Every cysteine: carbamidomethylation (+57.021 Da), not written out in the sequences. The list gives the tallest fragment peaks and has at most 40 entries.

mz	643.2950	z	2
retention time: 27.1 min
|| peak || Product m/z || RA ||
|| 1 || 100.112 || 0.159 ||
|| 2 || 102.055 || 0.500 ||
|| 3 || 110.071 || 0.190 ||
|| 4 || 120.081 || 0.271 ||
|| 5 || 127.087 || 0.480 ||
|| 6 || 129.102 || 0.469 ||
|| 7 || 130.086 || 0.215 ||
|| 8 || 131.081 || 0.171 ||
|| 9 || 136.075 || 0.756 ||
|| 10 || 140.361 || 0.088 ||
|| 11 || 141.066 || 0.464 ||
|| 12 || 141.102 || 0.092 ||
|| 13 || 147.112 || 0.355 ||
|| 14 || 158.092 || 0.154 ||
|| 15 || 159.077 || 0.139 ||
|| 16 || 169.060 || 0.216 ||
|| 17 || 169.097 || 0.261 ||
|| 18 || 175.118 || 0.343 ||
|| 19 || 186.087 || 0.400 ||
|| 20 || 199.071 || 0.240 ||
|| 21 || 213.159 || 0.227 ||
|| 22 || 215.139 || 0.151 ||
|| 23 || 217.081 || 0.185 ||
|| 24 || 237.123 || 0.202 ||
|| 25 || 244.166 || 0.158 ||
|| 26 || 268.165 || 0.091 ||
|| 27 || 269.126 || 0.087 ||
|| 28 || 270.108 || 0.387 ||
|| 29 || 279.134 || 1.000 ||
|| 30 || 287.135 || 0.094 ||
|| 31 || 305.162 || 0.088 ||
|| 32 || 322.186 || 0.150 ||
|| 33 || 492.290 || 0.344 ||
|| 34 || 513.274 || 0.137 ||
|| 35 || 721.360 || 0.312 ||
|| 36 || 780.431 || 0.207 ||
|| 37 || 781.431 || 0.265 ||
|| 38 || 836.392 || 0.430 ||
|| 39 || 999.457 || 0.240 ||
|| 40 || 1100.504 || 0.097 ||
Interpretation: ANTYDNDAVFR
Certainty: 99%
Chemical formula: C55H80N16O20; Monoisotopic mass: 1284.5735 Da; Explained intensity: 40%; Bonds covered: 7 of 10; Precursor neutral mass: 1284.575 Da; Termini: one end was not made by the enzyme
What each peak is: [(120.08, "imm F"), (136.08, "imm Y"), (158.09, "a2"), (169.06, "b2-NH3"), (175.12, "y1"), (186.09, "b2"), (269.13, "b3-H2O"), (270.11, "b3-NH3"), (287.14, "b3"), (305.16, "y2-NH3"), (322.19, "y2"), (492.29, "y4"), (721.36, "y6"), (836.39, "y7"), (999.46, "y8"), (1100.50, "y9")]

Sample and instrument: Sample species: Haemonchus contortus. Proteolysis was carried out with trypsin. Setup: Q Exactive, HCD.